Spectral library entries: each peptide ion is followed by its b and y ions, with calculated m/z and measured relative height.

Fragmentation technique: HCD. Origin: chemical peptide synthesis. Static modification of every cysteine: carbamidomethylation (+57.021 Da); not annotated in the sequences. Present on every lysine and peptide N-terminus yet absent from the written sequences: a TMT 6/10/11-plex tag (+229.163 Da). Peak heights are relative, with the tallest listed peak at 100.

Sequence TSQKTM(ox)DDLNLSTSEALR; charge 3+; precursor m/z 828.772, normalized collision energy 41
175.119	100	y1
288.203	8	y2
331.218	33	b1
359.240	46	y3
418.250	24	b2
452.287	13	b4(2+)
488.283	8	y4
502.811	22	b5(2+)
546.308	31	b3
575.315	24	y5
576.328	8	b6(2+)
633.842	11	b7(2+)
676.362	16	y6
691.355	14	b8(2+)
763.394	39	y7
804.919	18	b10(2+)
876.479	22	y8
990.521	25	y9
1103.605	47	y10
1218.632	25	y11

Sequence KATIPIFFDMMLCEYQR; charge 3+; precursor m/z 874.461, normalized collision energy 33
175.119	14	y1
294.218	4	b1(2+)
303.178	4	y2
329.736	12	b2(2+)
380.260	96	b3(2+)
436.802	100	b4(2+)
466.241	13	y3
485.328	27	b5(2+)
541.871	54	b6(2+)
587.428	9	b1
595.283	6	y4
615.405	23	b7(2+)
658.465	9	b2
688.939	4	b8(2+)
746.452	48	b9(2+)
755.314	20	y5
759.513	31	b3
811.973	6	b10(2+)
868.398	23	y6
872.597	38	b4
877.493	3	b11(2+)
969.650	1	b5
999.439	21	y7
1082.734	8	b6
1130.479	31	y8
1229.802	2	b7
1245.506	25	y9
1392.574	23	y10
1491.898	1	b9
1539.643	20	y11
1652.727	4	y12
1749.780	13	y13

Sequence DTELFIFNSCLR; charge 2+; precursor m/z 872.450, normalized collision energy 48
175.119	50	y1
288.203	8	y2
345.197	56	b1
446.245	26	b2
448.234	5	y3
535.266	5	y4
575.287	100	b3
649.309	4	y5
688.371	68	b4
796.377	4	y6
835.440	39	b5
909.461	2	y7
948.524	5	b6
1056.530	1	y8
1169.614	1	y9

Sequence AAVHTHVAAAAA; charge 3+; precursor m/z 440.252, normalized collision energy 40
161.092	24	y2
301.207	4	b1
304.690	9	b4(2+)
355.213	12	b5(2+)
372.244	14	b2
423.743	100	b6(2+)
471.313	32	b3
473.272	44	y6
508.796	40	b8(2+)
544.314	11	b9(2+)
608.372	31	b4
709.419	30	b5

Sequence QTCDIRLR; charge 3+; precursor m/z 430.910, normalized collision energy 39
175.119	11	y1
222.656	2	y3(2+)
279.198	100	y4(2+)
288.203	8	y2
358.229	7	b1
459.276	3	b2
467.250	1	y7(2+)
502.263	1	b6(2+)
619.307	1	b3
734.334	8	b4

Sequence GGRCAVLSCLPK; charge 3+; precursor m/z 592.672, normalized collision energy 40
237.168	11	y2(2+)
250.661	7	b3(2+)
287.192	2	b1
330.676	4	b4(2+)
344.213	3	b2
366.195	6	b5(2+)
376.276	33	y1
415.729	9	b6(2+)
472.271	7	b7(2+)
473.328	100	y2
500.314	4	b3
515.787	9	b8(2+)
595.802	22	b9(2+)
638.851	8	y9(2+)
652.344	7	b10(2+)
731.382	3	b5
746.443	7	y4
830.450	5	b6
833.475	12	y5
943.534	4	b7
946.559	6	y6
1030.567	5	b8
1116.665	1	y8
1190.597	5	b9
1276.695	12	y9
1303.681	3	b10

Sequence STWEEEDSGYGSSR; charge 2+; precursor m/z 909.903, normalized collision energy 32
175.119	15	y1
262.151	4	y2
317.202	23	b1
349.183	2	y3
406.204	6	y4
418.250	20	b2
569.268	3	y5
604.329	13	b3
626.289	6	y6
713.321	100	y7
733.372	25	b4
828.348	14	y8
862.414	18	b5
957.391	14	y9
991.457	12	b6
1086.433	18	y10
1106.484	55	b7
1193.516	6	b8
1215.476	13	y11
1250.537	13	b9
1401.555	14	y12
1413.601	7	b10
1470.622	4	b11
1502.603	13	y13

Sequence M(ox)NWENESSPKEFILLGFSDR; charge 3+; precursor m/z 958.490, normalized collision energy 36
175.119	100	y1
290.146	5	y2
377.178	5	y3
377.206	6	b1
491.249	6	b2
524.246	7	y4
581.268	40	y5
677.328	13	b3
694.352	29	y6
777.448	5	y11(2+)
806.370	13	b4
807.436	46	y7
825.974	78	y12(2+)
839.419	6	b10(2+)
869.490	26	y13(2+)
903.940	9	b11(2+)
913.006	34	y14(2+)
1034.016	11	b13(2+)
1034.549	31	y16(2+)
1067.588	31	y9
1090.559	14	b14(2+)
1099.071	16	y17(2+)
1192.110	13	y18(2+)
1196.631	21	y10
1223.520	8	b8
1249.146	19	b17(2+)
1350.175	8	b19(2+)
1553.889	5	y11
1650.942	10	y12